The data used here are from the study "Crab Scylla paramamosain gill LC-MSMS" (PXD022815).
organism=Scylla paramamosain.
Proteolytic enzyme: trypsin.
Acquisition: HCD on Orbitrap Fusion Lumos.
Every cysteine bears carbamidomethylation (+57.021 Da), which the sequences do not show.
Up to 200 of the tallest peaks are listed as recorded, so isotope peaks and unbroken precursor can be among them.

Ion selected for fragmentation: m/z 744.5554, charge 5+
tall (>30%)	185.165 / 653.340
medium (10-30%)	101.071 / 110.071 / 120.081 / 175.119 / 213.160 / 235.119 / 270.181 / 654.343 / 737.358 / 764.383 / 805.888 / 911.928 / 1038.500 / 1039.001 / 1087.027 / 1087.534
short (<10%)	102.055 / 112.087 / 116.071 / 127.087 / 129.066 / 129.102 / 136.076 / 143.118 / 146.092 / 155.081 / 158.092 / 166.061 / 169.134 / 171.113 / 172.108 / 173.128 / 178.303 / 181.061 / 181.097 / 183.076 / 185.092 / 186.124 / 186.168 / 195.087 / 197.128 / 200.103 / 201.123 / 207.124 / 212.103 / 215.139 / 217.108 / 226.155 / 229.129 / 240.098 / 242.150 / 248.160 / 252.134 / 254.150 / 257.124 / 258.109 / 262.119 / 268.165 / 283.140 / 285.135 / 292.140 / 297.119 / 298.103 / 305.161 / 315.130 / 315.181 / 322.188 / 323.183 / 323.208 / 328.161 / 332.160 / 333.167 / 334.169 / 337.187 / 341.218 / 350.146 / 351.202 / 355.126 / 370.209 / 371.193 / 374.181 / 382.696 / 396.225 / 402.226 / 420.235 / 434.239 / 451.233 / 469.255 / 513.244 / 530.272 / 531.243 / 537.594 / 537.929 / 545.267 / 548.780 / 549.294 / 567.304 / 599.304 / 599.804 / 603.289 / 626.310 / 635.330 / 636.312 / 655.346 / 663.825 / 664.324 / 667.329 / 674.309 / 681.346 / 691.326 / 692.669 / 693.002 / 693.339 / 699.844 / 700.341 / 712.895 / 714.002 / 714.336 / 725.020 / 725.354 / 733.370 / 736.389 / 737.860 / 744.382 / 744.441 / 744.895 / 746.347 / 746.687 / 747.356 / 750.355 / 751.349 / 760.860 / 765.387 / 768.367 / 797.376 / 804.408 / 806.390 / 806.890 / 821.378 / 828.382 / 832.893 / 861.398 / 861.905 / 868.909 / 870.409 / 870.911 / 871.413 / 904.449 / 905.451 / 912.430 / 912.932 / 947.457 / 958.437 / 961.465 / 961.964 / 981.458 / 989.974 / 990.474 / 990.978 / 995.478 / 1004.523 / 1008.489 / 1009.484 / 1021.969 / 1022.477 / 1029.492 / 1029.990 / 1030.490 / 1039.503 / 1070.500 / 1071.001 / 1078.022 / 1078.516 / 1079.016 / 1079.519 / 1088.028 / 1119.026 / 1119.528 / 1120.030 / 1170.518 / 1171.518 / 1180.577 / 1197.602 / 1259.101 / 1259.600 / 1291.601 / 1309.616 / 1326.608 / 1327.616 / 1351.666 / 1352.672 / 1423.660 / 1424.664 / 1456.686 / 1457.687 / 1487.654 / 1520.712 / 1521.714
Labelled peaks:
101.071 Imm-Q
102.055 Imm-E
110.071 Imm-H
112.087 Imm-R-NH3
120.081 Imm-F
127.087 int(PG-CO)
129.066 int(GA)
143.118 int(LG-CO)
155.081 int(PG)
158.092 y1-NH3
171.113 int(LG)
172.108 int(AQ-CO)
175.119 y1
185.092 int(PS)
185.165 a2
186.124 int(GK)
186.168 a2 M+1
195.087 int(HG)
200.103 int(AQ)
207.124 int(PH-CO)
213.160 b2
235.119 int(PH)
242.150 int(LGA)
252.134 int(PPG)
254.150 int(PGV)
257.124 int(GAQ)
262.119 int(FN)
270.181 b3
285.135 int(HF)
292.140 int(PHG)
305.161 y2-NH3
315.130 int(QAD)
322.188 y2
323.183 int(HGK)
323.208 b4-H2O
328.161 int(GAQA)
332.160 int(PSF)
341.218 b4
350.146 int(DPH)
351.202 int(PPGV)
370.209 int(LGAQ)
420.235 int(PHGK)
469.255 y3
537.594 y13+++
537.929 y13+++ M+1
548.780 y9++
567.304 int(PHGKF)
599.304 y10++
599.804 y10++ M+1
635.330 y5-H2O
636.312 y5-NH3
653.340 y5
654.343 y5 M+1
655.346 y5 M+2
663.825 y11++
664.324 y11++ M+1
681.346 int(PHGKFN)
714.002 y18+++
714.336 y18+++ M+1
737.358 y12++
737.860 y12++ M+1
746.347 y19+++
746.687 y19+++ M+1
750.355 y6-H2O
768.367 y6
797.376 y13-NH3++
805.888 y13++
806.390 y13++ M+1
806.890 y13++ M+2
861.398 y14-H2O++
861.905 y14-H2O++ M+1
870.409 y14++
870.911 y14++ M+1
871.413 y14++ M+2
989.974 y17-CH4SO++
990.474 y17-CH4SO++ M+1
990.978 y17-CH4SO++ M+2
1008.489 y8-NH3
1009.484 y8-NH3 M+1
1021.969 y17++
1022.477 y17++ M+1
1038.500 y18-CH4SO++
1039.001 y18-CH4SO++ M+1
1039.503 y18-CH4SO++ M+2
1070.500 y18++
1071.001 y18++ M+1
1087.027 y19-CH4SO++
1087.534 y19-CH4SO++ M+1
1088.028 y19-CH4SO++ M+2
1119.026 y19++
1119.528 y19++ M+1
1120.030 y19++ M+2
1180.577 y10-NH3
1197.602 y10
1309.616 y11-NH3
1456.686 y12-NH3
1457.687 y12-NH3 M+1
Call: VLGAQADPHGKFNM[Oxidation]PPGVM[Oxidation]EHFETATRDPSFFR
Probability: 0.85
Runners-up: none of these [0.15]
Formula: C165H244N46O49S2; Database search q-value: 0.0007